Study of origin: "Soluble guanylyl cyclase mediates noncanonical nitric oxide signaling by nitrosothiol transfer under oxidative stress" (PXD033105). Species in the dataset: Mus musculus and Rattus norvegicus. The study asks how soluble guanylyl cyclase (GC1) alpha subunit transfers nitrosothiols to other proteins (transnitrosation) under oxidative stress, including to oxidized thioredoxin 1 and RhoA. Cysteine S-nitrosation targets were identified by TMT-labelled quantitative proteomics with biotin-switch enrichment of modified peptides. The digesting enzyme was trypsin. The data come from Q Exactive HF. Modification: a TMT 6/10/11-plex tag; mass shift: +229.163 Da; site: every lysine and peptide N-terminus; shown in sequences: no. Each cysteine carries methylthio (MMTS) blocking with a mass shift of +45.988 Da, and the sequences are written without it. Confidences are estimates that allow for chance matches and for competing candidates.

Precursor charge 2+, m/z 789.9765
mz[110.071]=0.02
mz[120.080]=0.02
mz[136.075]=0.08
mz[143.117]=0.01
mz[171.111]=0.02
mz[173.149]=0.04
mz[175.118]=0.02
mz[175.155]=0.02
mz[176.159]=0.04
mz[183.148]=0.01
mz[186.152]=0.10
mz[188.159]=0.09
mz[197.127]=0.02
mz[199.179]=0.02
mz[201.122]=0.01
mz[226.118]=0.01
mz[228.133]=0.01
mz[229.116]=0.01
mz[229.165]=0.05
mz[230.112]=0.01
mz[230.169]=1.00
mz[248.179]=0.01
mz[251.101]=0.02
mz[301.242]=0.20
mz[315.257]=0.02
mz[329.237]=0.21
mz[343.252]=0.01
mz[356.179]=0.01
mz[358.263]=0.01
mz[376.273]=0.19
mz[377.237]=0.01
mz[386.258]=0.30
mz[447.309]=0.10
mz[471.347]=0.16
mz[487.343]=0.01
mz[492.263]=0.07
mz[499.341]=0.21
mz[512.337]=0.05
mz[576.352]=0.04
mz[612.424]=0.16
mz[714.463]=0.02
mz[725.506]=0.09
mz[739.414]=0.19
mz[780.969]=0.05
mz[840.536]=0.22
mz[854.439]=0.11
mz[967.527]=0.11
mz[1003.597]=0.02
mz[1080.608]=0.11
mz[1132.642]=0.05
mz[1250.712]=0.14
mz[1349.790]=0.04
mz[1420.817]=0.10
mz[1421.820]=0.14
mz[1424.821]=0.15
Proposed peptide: VGLLLDYEAK
Probability correct: 0.99
Close rivals: -
Chemical formula: C68[13C]8H125N13[15N]2O20; Backbone bonds with an ion: 9 of 9; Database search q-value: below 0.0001; Neutral mass: 1577.938 Da; Order taken from the database: none
Marked peaks:
136.075,immonium Y
143.117,internal-GL-CO
171.111,internal-GL
201.122,internal-LD-CO
229.116,internal-LD
230.169,whole tag
301.242,a1
329.237,b1
358.263,a2
376.273,y1
386.258,b2
447.309,y2
471.347,a3
499.341,b3
576.352,y3
612.424,b4
725.506,b5
739.414,y4
780.969,precursor-H2O 2+
840.536,b6
854.439,y5
967.527,y6
1003.597,b7
1080.608,y7
1132.642,b8
1250.712,y9